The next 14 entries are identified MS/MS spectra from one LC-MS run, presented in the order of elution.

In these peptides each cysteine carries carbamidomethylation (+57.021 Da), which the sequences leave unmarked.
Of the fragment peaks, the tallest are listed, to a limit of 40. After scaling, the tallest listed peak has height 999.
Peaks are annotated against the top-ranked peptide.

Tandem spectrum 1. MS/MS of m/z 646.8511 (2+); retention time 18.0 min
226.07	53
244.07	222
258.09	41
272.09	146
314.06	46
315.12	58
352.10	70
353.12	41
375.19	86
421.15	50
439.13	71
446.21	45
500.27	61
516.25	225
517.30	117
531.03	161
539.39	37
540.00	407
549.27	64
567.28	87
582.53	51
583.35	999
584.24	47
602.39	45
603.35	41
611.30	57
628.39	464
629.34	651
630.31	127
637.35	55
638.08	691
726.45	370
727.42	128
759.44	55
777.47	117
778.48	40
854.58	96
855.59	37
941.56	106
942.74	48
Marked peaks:
y5: 516.25
y6: 629.34
y6^2+: 315.12
y7: 726.45
y8: 854.58
y9: 941.56
y10^2+: 540.00
b3: 352.10
b4: 439.13
b5: 567.28
b7: 777.47
y6-H2O: 611.30
y10-H2O^2+: 531.03
b4-H2O: 421.15
b5-H2O: 549.27
b7-H2O: 759.44
a5: 539.39
precursor-H2O^2+: 638.08
y6 iso1: 630.31
y7 iso1: 727.42
b7 iso1: 778.48
y8 iso1: 855.59
y9 iso1: 942.74
Putative peptide: VDHSKPIPNGTK
ID confidence: very strong, 99%
Share of listed intensity explained: 59%
Neutral mass: 1291.688 Da
Stretches of unproven order: V1-D2, P8-K12

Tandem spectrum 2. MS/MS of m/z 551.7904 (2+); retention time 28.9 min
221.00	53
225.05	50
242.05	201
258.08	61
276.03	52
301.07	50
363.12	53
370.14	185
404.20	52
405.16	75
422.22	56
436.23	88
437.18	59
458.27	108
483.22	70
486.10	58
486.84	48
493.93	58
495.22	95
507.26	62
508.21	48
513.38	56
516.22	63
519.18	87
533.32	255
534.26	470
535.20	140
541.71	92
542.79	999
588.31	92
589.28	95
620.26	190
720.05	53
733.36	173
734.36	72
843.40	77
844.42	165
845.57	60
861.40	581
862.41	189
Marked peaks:
y3: 404.20
y4: 519.18
y5: 620.26
y6: 733.36
y7: 861.40
y8^2+: 495.22
b2: 242.05
b3: 370.14
b4: 483.22
y2-NH3: 258.08
y7-H2O: 843.40
y7-NH3: 844.42
b2-NH3: 225.05
precursor-H2O^2+: 542.79
y6 iso1: 734.36
y7-NH3 iso1: 845.57
y7 iso1: 862.41
Putative peptide: LQQLTDEQK
ID confidence: very strong, 99%
Share of listed intensity explained: 60%
Neutral mass: 1101.566 Da
Stretches of unproven order: E7-K9

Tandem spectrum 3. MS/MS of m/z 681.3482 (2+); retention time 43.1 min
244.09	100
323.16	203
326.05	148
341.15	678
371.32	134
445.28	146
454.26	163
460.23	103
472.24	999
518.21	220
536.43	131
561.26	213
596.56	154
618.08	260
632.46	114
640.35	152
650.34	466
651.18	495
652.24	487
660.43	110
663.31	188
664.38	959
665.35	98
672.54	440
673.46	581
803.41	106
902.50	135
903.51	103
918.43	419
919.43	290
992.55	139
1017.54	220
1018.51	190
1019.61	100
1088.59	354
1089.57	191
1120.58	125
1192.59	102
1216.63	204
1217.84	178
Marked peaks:
y5: 561.26
y6: 660.43
y11^2+: 596.56
b5 or y4: 460.23
y8 or b9: 902.50
precursor-H2O^2+: 672.54
Putative peptide: VADSSNQVTELAK
ID confidence: strong, 90%
Share of listed intensity explained: 11%
Neutral mass: 1360.682 Da
Stretches of unproven order: V1-A2, D3-Q7, T9-K13

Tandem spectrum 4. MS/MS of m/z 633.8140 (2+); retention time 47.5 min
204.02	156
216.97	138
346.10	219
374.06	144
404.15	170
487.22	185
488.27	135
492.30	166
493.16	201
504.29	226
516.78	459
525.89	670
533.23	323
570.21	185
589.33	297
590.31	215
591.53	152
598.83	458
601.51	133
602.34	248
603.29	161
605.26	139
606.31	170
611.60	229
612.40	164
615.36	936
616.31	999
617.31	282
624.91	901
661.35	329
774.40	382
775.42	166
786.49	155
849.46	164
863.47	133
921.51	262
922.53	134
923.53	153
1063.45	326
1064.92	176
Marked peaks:
y2: 204.02
y4: 404.15
y5: 533.23
y6: 661.35
y7: 774.40
y8: 921.51
y9^2+: 525.89
b2: 216.97
b3: 346.10
b4: 493.16
b5: 606.31
b7: 863.47
b9: 1063.45
y9-H2O^2+: 516.78
precursor-H2O^2+: 624.91
y7 iso1: 775.42
y8 iso1: 922.53
Putative peptide: TDEFLKEAEGK
ID confidence: very strong, 99%
Share of listed intensity explained: 46%
Neutral mass: 1265.613 Da
Stretches of unproven order: T1-D2, A8-E9, G10-K11

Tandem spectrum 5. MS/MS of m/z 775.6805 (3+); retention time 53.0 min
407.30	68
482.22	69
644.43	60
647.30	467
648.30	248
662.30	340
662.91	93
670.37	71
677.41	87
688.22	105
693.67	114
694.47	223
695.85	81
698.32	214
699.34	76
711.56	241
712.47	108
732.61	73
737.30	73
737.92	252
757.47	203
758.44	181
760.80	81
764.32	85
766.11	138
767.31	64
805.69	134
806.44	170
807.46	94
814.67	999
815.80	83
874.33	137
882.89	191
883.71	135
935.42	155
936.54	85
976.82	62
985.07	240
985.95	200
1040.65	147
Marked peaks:
y6: 677.41
y7: 806.44
y8: 935.42
y14^2+: 766.11
y15^2+: 814.67
y16^2+: 882.89
y18^2+: 985.07
b6: 698.32
b13^2+: 695.85
b14^2+: 760.80
b19^2+: 1040.65
a6: 670.37
b6 iso1: 699.34
y7 iso1: 807.46
y8 iso1: 936.54
Putative peptide: DLQGFHPGGTNEHEENVMSAR
ID confidence: strong, 90%
Share of listed intensity explained: 43%
Neutral mass: 2324.020 Da
Stretches of unproven order: D1-Q3, G4-F5, G8-H13, N16-S19, A20-R21

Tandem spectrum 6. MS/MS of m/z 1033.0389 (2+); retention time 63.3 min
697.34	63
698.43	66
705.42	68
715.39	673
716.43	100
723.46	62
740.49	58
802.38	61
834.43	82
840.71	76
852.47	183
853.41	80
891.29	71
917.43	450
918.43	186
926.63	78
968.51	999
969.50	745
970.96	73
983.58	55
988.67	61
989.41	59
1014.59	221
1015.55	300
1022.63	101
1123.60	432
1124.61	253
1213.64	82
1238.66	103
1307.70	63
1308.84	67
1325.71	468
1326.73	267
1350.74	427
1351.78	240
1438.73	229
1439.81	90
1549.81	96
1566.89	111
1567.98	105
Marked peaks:
y8: 715.39
y9: 852.47
y11: 1022.63
y12: 1123.60
y13: 1238.66
y14: 1325.71
y15: 1438.73
y16: 1566.89
y17^2+: 840.71
y18^2+: 891.29
y19^2+: 926.63
y20^2+: 983.58
b7: 740.49
b12: 1213.64
b13: 1350.74
y8-H2O: 697.34
y8-NH3: 698.43
y9-H2O: 834.43
y14-H2O: 1307.70
y16-NH3: 1549.81
b7-NH3: 723.46
y8 iso1: 716.43
y9 iso1: 853.41
y12 iso1: 1124.61
y14 iso1: 1326.73
b13 iso1: 1351.78
y15 iso1: 1439.81
y16 iso1: 1567.98
Putative peptide: VNATIQISDTGIHPGSGVGNK
ID confidence: very strong, 99%
Share of listed intensity explained: 59%
Neutral mass: 2064.063 Da
Stretches of unproven order: G11-I12, P14-K21

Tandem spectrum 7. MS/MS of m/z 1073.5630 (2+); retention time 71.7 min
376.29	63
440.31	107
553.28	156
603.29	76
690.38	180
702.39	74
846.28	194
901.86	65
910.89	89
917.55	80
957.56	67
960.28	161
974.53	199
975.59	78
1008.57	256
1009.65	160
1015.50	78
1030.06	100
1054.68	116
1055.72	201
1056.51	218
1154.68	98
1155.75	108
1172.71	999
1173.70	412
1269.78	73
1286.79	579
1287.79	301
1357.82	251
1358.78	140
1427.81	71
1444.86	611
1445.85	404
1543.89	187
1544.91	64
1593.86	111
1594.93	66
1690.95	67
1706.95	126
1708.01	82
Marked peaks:
y4: 440.31
y5: 553.28
y6: 690.38
y8: 917.55
y11: 1172.71
y12: 1286.79
y13: 1357.82
y14: 1444.86
y15: 1543.89
y16: 1690.95
y16^2+: 846.28
y17^2+: 910.89
y18^2+: 960.28
b5: 603.29
b6: 702.39
b15: 1593.86
b16: 1706.95
y12-NH3: 1269.78
y14-NH3: 1427.81
b10-NH3: 1054.68
b9 or y9: 974.53
b11-H2O or y11-H2O: 1154.68
y11-NH3 or b11-NH3: 1155.75
y11 iso1: 1173.70
y12 iso1: 1287.79
y13 iso1: 1358.78
y14 iso1: 1445.85
y15 iso1: 1544.91
b15 iso1: 1594.93
b16 iso1: 1708.01
Putative peptide: VQVEFVSANPTGNLHLGHAR
ID confidence: very strong, 99%
Share of listed intensity explained: 83%
Neutral mass: 2145.111 Da
Stretches of unproven order: V1-Q2, P10-G12, N13-L14, G17-R20

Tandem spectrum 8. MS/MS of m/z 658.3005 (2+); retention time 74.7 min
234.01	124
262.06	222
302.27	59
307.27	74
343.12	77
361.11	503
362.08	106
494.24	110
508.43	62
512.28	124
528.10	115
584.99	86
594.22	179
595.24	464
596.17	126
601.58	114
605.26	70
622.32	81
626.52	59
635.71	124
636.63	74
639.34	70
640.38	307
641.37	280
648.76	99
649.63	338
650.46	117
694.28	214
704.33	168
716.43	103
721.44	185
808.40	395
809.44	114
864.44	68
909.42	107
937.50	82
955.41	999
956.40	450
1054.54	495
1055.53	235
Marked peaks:
y2: 307.27
y4: 595.24
y5: 694.28
y6: 808.40
y7: 955.41
y8: 1054.54
y8^2+: 528.10
y9^2+: 601.58
b2: 262.06
b3: 361.11
b4: 508.43
b5: 622.32
b6: 721.44
b3-H2O: 343.12
b5-NH3: 605.26
b6-NH3: 704.33
b7-NH3: 864.44
a2: 234.01
precursor-H2O^2+: 649.63
b3 iso1: 362.08
y4 iso1: 596.17
y6 iso1: 809.44
y7 iso1: 956.40
y8 iso1: 1055.53
Putative peptide: NFVFNVCQCK
ID confidence: very strong, 99%
Share of listed intensity explained: 75%
Neutral mass: 1314.586 Da
Stretches of unproven order: C7-Q8, C9-K10

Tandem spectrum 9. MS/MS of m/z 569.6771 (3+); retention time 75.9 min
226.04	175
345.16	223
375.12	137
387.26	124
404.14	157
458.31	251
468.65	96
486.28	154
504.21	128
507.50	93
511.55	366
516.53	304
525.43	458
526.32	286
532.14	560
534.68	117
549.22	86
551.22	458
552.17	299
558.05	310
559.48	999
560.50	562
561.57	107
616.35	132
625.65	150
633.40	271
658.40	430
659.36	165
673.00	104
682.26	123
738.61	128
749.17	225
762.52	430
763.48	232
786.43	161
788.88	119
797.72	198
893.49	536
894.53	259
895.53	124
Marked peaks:
y3: 345.16
y4: 458.31
y5: 559.48
y6: 658.40
y7: 786.43
y14^2+: 749.17
y15^2+: 797.72
y15^3+: 532.14
b10^2+: 525.43
b12^2+: 625.65
b14^2+: 738.61
b10-H2O^2+: 516.53
b12-H2O^2+: 616.35
b13-H2O^2+: 673.00
y6 iso1: 659.36
Putative peptide: LPEKVPVGTQVTLIGR
ID confidence: very strong, 99%
Share of listed intensity explained: 44%
Neutral mass: 1706.009 Da
Stretches of unproven order: E3-T9, G15-R16

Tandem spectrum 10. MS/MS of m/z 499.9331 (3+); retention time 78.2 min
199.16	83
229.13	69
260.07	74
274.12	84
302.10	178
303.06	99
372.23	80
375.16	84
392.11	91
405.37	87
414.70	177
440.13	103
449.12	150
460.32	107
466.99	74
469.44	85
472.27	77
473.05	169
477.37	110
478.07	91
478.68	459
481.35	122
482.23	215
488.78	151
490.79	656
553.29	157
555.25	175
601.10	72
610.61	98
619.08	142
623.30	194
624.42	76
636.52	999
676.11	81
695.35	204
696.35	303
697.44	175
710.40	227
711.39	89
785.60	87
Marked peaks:
y3: 440.13
y4: 553.29
y7^2+: 449.12
y9^2+: 555.25
y10^2+: 619.08
y11^2+: 676.11
b8^2+: 473.05
b4-NH3: 472.27
Putative peptide: M(ox)NQVIETILQHR
ID confidence: strong, 90%
Share of listed intensity explained: 16%
Neutral mass: 1496.777 Da
Stretches of unproven order: V4-I5, E6-I8, Q10-R12

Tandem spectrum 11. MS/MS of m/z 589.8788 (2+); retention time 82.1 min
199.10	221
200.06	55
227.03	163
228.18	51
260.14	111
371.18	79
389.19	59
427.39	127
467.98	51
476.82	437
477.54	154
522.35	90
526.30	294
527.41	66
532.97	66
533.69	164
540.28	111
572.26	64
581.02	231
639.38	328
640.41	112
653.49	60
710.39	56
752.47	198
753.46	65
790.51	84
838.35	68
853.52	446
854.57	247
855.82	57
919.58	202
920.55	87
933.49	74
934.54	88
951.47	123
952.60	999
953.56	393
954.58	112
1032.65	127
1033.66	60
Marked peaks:
y2: 260.14
y3: 389.19
y4: 526.30
y5: 639.38
y6: 752.47
y7: 853.52
y8: 952.60
y8^2+: 476.82
b2: 227.03
b5: 540.28
b6: 653.49
b7: 790.51
b8: 919.58
b9: 1032.65
y3-H2O: 371.18
y8-H2O: 934.54
y8-H2O^2+: 467.98
b5-H2O: 522.35
a2: 199.10
b4 or y7^2+: 427.39
precursor-H2O^2+: 581.02
y4 iso1: 527.41
y5 iso1: 640.41
y6 iso1: 753.46
y7 iso1: 854.57
b8 iso1: 920.55
y8 iso1: 953.56
b9 iso1: 1033.66
Putative peptide: IIVTLIHELK
ID confidence: very strong, 99%
Share of listed intensity explained: 84%
Neutral mass: 1177.743 Da
Stretches of unproven order: none

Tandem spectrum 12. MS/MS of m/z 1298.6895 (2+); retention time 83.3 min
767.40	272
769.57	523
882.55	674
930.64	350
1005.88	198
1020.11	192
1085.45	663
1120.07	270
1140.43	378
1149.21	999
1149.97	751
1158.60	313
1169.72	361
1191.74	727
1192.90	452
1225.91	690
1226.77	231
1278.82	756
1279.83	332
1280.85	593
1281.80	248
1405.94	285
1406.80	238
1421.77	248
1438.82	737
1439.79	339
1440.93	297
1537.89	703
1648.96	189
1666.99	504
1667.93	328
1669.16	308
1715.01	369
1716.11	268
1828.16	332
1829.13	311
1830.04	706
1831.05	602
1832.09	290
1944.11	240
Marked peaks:
y7: 769.57
y8: 882.55
y11: 1191.74
y12: 1278.82
y13: 1438.82
y14: 1537.89
y15: 1666.99
y16: 1830.04
y19^2+: 1085.45
y20^2+: 1149.21
b7: 767.40
b8: 930.64
b10: 1158.60
b12: 1405.94
b15: 1715.01
b16: 1828.16
b22^2+: 1225.91
y13-NH3: 1421.77
y15-H2O: 1648.96
y11 iso1: 1192.90
y12 iso1: 1279.83
b12 iso1: 1406.80
y13 iso1: 1439.79
y15 iso1: 1667.93
b15 iso1: 1716.11
b16 iso1: 1829.13
y16 iso1: 1831.05
Putative peptide: ALDKPEIYEVCSPLVIGHSEVLK
ID confidence: very strong, 99%
Share of listed intensity explained: 75%
Neutral mass: 2595.364 Da
Stretches of unproven order: A1-D3, P5-I7, P13-V15, G17-L22

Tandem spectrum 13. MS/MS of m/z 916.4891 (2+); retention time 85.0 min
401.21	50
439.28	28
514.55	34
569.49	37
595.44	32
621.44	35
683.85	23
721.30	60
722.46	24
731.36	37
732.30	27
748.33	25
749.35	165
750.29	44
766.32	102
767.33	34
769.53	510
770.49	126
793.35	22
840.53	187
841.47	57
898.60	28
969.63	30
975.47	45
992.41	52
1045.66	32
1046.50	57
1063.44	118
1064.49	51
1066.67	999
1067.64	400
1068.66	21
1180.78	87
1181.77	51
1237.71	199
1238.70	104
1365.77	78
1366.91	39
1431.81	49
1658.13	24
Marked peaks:
y3: 401.21
y4: 514.55
y7: 769.53
y8: 840.53
y9: 969.63
y10: 1066.67
y11: 1180.78
y12: 1237.71
y13: 1365.77
y15^2+: 793.35
b5: 595.44
b7: 766.32
b9: 992.41
b10: 1063.44
b14: 1431.81
b7-H2O: 748.33
b7-NH3: 749.35
b9-NH3: 975.47
b10-NH3: 1046.50
a4: 439.28
b7-NH3 iso1: 750.29
b7 iso1: 767.33
y7 iso1: 770.49
y8 iso1: 841.47
b10 iso1: 1064.49
y10 iso1: 1067.64
y11 iso1: 1181.77
y12 iso1: 1238.70
y13 iso1: 1366.91
Putative peptide: FVGYQGNPEAPSAILLR
ID confidence: very strong, 99%
Share of listed intensity explained: 92%
Neutral mass: 1830.964 Da
Stretches of unproven order: F1-V2, G3-Y4, P11-A13, L15-R17

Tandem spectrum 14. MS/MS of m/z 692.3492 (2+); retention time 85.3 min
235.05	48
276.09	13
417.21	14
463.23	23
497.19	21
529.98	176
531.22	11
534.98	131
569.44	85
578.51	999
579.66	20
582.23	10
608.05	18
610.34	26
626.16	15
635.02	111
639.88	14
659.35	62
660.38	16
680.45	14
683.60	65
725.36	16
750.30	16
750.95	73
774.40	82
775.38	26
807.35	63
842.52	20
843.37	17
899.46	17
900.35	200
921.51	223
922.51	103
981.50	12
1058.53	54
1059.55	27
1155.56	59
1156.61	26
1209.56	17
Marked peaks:
y3: 417.21
y5: 659.35
y6: 774.40
y7: 921.51
y8: 1058.53
y8^2+: 529.98
y9: 1155.56
y9^2+: 578.51
y10^2+: 635.02
b4: 463.23
b5: 610.34
b6: 725.36
b10: 1209.56
y9-H2O^2+: 569.44
y5 iso1: 660.38
y6 iso1: 775.38
y7 iso1: 922.51
y8 iso1: 1059.55
y9 iso1: 1156.61
Putative peptide: DLPHFDELLER
ID confidence: very strong, 99%
Share of listed intensity explained: 73%
Neutral mass: 1382.684 Da
Stretches of unproven order: E7-L8, L9-E10

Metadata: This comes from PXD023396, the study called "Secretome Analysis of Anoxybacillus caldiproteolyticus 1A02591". Species sampled: Thermaerobacillus caldiproteolyticus. Culture supernatant after 12 h at 55°C in casein medium; proteins precipitated with TCA/acetone, denatured in guanidine-HCl, reduced, alkylated, trypsin digested, ZipTip C18 desalted; LC-MS/MS on LTQ Orbitrap Elite. The sample: strain: 1A02591; material: culture supernatant (secretome); medium: casein medium (0.3% casein, 0.2% yeast extract, artificial seawater, pH 7.5); time: 12 h growth at 55°C; extract: TCA/acetone precipitated proteins, trypsin digest; genome: JAEILW000000000. The proteins were cleaved with trypsin. The spectra come from LTQ Orbitrap Elite, and fragmentation was by CID. Expect fragment mass errors of up to 0.5 m/z.